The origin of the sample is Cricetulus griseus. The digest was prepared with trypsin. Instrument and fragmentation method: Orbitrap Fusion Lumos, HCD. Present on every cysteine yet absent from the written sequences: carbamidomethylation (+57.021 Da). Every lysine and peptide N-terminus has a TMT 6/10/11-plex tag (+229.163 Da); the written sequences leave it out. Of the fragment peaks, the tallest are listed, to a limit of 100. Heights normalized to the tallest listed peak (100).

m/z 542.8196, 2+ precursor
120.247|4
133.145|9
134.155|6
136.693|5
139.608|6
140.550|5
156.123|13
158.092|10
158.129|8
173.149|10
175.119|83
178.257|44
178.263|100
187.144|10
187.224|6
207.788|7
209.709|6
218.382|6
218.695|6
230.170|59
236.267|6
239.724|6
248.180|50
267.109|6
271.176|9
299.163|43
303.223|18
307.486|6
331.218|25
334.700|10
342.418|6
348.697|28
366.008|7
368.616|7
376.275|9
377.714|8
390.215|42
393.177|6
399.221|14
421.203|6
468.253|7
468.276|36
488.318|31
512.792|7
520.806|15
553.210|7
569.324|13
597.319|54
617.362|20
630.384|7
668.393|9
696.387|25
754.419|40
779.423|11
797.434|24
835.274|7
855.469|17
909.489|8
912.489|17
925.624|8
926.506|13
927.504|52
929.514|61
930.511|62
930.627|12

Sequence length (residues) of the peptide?
Peptide length = 7 residues.

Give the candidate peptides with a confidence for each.
THEVTLR
Estimated confidence: 0.99

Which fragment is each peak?
158.09 -> y1-NH3 | 175.12 -> y1 | 230.17 -> intact tag | 271.18 -> y2-NH3 | 303.22 -> a1 | 331.22 -> b1 | 348.70 -> b4^2 | 377.71 -> y6^2 | 390.22 -> b5-H2O^2 | 399.22 -> b5^2 | 468.28 -> b2 | 488.32 -> y4 | 569.32 -> a3 | 597.32 -> b3 | 617.36 -> y5 | 668.39 -> a4 | 696.39 -> b4 | 754.42 -> y6 | 779.42 -> b5-H2O | 797.43 -> b5

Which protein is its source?
Peroxidasin (Pxdn, G3HBI1), residues 325 to 331.

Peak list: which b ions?
b1, b2, b3, b4 and b5.

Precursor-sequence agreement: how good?
m/z calculated: 542.8193. Resulting error: +0.6 ppm.

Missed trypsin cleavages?
No, none.